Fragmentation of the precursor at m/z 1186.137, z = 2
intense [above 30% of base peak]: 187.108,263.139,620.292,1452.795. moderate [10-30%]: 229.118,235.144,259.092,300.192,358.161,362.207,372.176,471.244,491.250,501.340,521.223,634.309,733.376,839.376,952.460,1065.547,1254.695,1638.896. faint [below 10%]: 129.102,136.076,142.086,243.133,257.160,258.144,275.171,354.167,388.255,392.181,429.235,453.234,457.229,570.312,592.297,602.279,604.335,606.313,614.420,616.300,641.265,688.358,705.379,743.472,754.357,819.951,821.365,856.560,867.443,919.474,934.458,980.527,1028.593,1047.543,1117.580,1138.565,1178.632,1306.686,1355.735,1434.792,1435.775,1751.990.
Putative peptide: VYVEELK[+58.0055]PTPEGDLEILLQK [0.75]; else another sequence or form [0.25]
Observed mass: 2370.259 Da
Annotated peaks: y13 at 1452.795 | b2 at 263.139 | b5 at 620.292 | int(VEE) at 358.161 | y11 at 1254.695 | int(YVEE) at 521.223 | b6 at 733.376 | y14 at 1638.896 | b3 at 362.207 | int(VEEL) at 471.244 | a2 at 235.144 | int(VE) at 229.118 | b4 at 491.250 | int(LK[+58.0055]) at 300.192 | int(EEL) at 372.176 | int(EE) at 259.092 | y4 at 501.340 | int(YVE) at 392.181 | Imm-Y at 136.076 | y3 at 388.255 | a5 at 592.297 | y2 at 275.171 | y14 2+ at 819.951 | y5 at 614.420 | y2-NH3 at 258.144 | y13-NH3 at 1435.775 | a6 at 705.379 | y13-H2O at 1434.792 | y9 at 1028.593 | y1-H2O at 129.102 | y2-H2O at 257.160 | y12 at 1355.735 | b7 at 919.474 | b5-H2O at 602.279 | y6 at 743.472 | b9 at 1117.580 | int(ELK[+58.0055]) at 429.235 | int(EEL-H2O) at 354.167 | y15 at 1751.990 | int(EL) at 243.133

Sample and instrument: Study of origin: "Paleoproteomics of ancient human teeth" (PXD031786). The sample under study is from Homo sapiens. Enzyme used for proteolysis: trypsin. The experiment used Orbitrap Exploris 480 as its mass spectrometer.